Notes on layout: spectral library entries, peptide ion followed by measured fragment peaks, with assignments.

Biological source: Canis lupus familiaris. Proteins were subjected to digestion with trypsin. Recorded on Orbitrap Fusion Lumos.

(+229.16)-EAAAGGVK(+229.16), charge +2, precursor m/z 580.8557
-----
173.15 = 11
176.16 = 6
186.15 = 8
230.17 = 100 cleaved tag
248.18 = 7
331.22 = 37 a1
359.21 = 79 b1
376.28 = 60 y1
402.26 = 19 a2
430.25 = 62 b2
473.29 = 16 a3
475.34 = 14 y2
501.29 = 68 b3
532.37 = 22 y3
538.32 = 4
544.33 = 9 a4
546.82 = 5
547.32 = 13
548.82 = 5
562.33 = 7
571.85 = 13 prec-H2O^2+
572.33 = 45 b4
589.39 = 59 y4
629.35 = 26 b5
645.37 = 4
658.37 = 4 a6
660.43 = 52 y5
686.37 = 45 b6
731.46 = 42 y6
757.44 = 16 a7
785.44 = 34 b7
802.50 = 69 y7
803.45 = 11
852.47 = 4
913.54 = 4
931.54 = 34
985.56 = 7
988.57 = 13
1002.58 = 45
1005.59 = 95
-----
Match confidence: very high, 99%

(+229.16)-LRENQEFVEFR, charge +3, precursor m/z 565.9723
-----
120.08 = 17 immonium F
158.09 = 7 y1-NH3
175.12 = 16 y1
190.10 = 4
230.17 = 38 cleaved tag
300.71 = 4
305.16 = 8 y2-NH3
315.26 = 20 a1
322.19 = 48 y2
343.25 = 32 b1
363.21 = 5 b4-NH3^2+
376.28 = 13
421.76 = 10
451.23 = 10 y3
482.33 = 10 b2-NH3
486.28 = 10
550.30 = 13 y4
555.33 = 6
576.39 = 14
583.38 = 4
611.37 = 9 b3-NH3
697.37 = 16 y5
725.41 = 6 b4-NH3
769.39 = 6
788.47 = 59
826.41 = 8 y6
973.60 = 5
975.60 = 5
976.60 = 14
999.54 = 37 b6
1068.51 = 3 y8
1118.61 = 11 a7
1130.72 = 100
1146.61 = 37 b7
1217.68 = 5 a8
1245.68 = 17 b8
1346.73 = 4 a9
1374.72 = 21 b9
1520.75 = 4
1538.78 = 15
-----
Match confidence: very high, 99%

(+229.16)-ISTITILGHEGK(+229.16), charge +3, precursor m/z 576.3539
-----
110.07 = 49 immonium H
124.09 = 12
167.09 = 11 int GH-CO
175.12 = 8
195.09 = 13 int GH
230.17 = 54 cleaved tag
248.18 = 9
267.11 = 8 int HE
272.17 = 6
322.19 = 16
343.25 = 20 b1
361.20 = 7
364.23 = 8
373.24 = 9
376.28 = 39 y1
378.71 = 15 y5^2+
430.29 = 18 b2
433.30 = 100 y2
442.25 = 45
463.31 = 11
470.76 = 34
531.33 = 41 b3
544.33 = 11 y3-H2O
544.71 = 9
562.34 = 94 y3
616.42 = 9 a4
633.42 = 11
644.42 = 44 b4
699.40 = 63 y4
727.46 = 44 b5-H2O
732.41 = 25
745.47 = 87 b5
756.42 = 51 y5
767.24 = 13
840.54 = 18 b6-H2O
858.55 = 25 b6
869.51 = 11 y6
971.64 = 9 b7
1028.66 = 24 b8
1084.63 = 6
-----
Match confidence: very high, 99%

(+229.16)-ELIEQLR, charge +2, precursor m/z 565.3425
-----
110.07 = 19
158.09 = 19 y1-NH3
173.15 = 8
175.12 = 69 y1
230.17 = 100 cleaved tag
271.18 = 22 y2-NH3
288.20 = 11 y2
293.16 = 8
300.68 = 9
331.22 = 20 a1
359.21 = 44 b1
371.19 = 7 int IEQ
376.28 = 13
381.23 = 8
399.24 = 8 y3-NH3
416.26 = 30 y3
428.24 = 8
444.30 = 14 a2
472.30 = 67 b2
491.28 = 33
545.30 = 10 y4
556.34 = 7 prec-H2O^2+
557.39 = 8 a3
585.38 = 79 b3
628.34 = 22
658.39 = 15 y5
663.42 = 11
714.42 = 93 b4
731.45 = 15
742.38 = 43
771.47 = 48 y6
810.45 = 10
814.49 = 13 a5
824.47 = 7 b5-H2O
842.48 = 71 b5
875.50 = 18
900.51 = 22
957.53 = 17
971.55 = 30
974.56 = 95
-----
Match confidence: very high, 98%

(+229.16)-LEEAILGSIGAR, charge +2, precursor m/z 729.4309
-----
137.61 = 8
154.64 = 8
158.09 = 16 y1-NH3
158.29 = 7
161.79 = 8
173.15 = 8
175.12 = 33 y1
186.26 = 8
205.22 = 8
230.17 = 75 cleaved tag
240.39 = 9
286.15 = 32 y3-NH3
303.18 = 11 y3
315.26 = 34 a1
343.25 = 39 b1
376.28 = 11
417.38 = 10
472.30 = 24 b2
560.32 = 15 y6
601.34 = 34 b3
672.38 = 73 b4
673.40 = 20 y7
688.47 = 11
720.43 = 32 prec-H2O^2+
785.46 = 80 b5
810.93 = 12
857.52 = 51 y9
858.33 = 11
898.54 = 29 b6
955.57 = 26 b7
986.56 = 43 y10
1024.59 = 22 b8-H2O
1042.60 = 29 b8
1097.60 = 16 y11-H2O
1115.61 = 84 y11
1137.66 = 16 b9-H2O
1228.69 = 35
1285.71 = 33
1299.73 = 41
1302.74 = 100
-----
Match confidence: very high, 99%